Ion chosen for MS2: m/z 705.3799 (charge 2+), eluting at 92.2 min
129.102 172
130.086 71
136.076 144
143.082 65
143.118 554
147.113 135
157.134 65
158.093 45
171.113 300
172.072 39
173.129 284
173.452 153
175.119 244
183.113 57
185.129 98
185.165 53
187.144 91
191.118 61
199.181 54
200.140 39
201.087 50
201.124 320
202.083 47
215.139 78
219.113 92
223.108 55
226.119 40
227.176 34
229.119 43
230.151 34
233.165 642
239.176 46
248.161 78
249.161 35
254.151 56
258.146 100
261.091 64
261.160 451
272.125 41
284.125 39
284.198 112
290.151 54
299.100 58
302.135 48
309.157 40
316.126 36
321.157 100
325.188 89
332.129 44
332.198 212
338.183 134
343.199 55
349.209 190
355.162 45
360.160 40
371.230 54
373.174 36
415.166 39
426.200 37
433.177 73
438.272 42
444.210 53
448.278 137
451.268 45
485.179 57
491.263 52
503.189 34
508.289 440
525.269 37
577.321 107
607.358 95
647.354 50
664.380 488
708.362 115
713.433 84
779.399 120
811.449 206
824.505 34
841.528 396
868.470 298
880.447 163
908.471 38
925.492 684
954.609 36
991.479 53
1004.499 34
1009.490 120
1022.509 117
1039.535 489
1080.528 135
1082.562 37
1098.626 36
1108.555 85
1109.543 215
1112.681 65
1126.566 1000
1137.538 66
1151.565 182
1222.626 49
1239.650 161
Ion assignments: 136.076 Imm-Y, 143.118 a2+, 158.093 y1-NH3+, 171.113 b2+, 172.072 NG internal, 173.129 IS-CO internal, 175.119 y1+, 183.113 IS-H2O internal, 199.181 II-CO internal, 201.124 IS internal, 202.083 SN internal, 227.176 II internal, 284.198 b3+, 316.126 SNGG internal, 321.157 y2-NH3+, 338.183 y2+, 371.230 b4+, 451.268 y3+, 491.263 y4-NH3+, 508.289 y4+, 525.269 b6-NH3+, 607.358 y5+, 647.354 y6-NH3+, 664.380 y6+, 811.449 y7+, 868.470 y8+, 908.471 y9-NH3+, 925.492 y9+, 1022.509 y10-NH3+, 1039.535 y10+, 1108.555 y11-H2O+, 1109.543 y11-NH3+, 1126.566 y11+, 1222.626 y12-NH3+, 1239.650 y12+
Possible peptides:
  GIISNGGFGVGLYR, probability 0.99
Modifications: none
Theoretical neutral mass: 1408.7463 Da
Explained intensity: 54%
Source protein: Phosphoenolpyruvate-protein phosphotransferase (ptsP, D5RFR8)
Position in protein: 286-299
Protein's organism: Fusobacterium nucleatum
Observed mass: 1408.745 Da
Residues whose order the peaks leave open: G1-I2
Further peaks fit a co-eluting peptide: LFAAETAMEVTTK, charge 2, m/z 706.36; its peaks: 147.113 y1+, 248.161 y2+, 261.160 b2+, 332.198 b3+, 349.209 y3+, 448.278 y4+, 577.321 y5+, 708.362 y6+, 779.399 y7+, 880.447 y8+, 1009.490 y9+, 1080.528 y10+, 1151.565 y11+

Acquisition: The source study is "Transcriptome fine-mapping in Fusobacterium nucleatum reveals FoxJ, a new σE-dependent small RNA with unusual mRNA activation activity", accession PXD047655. Sample species: Fusobacterium nucleatum subsp. nucleatum ATCC 23726. Recorded for this sample: strain: ATCC 23726; material: cells; genome: NZ_CP028109.1. Digestion of the proteins employed trypsin. The instrument was Orbitrap Fusion, and the fragmentation method was HCD.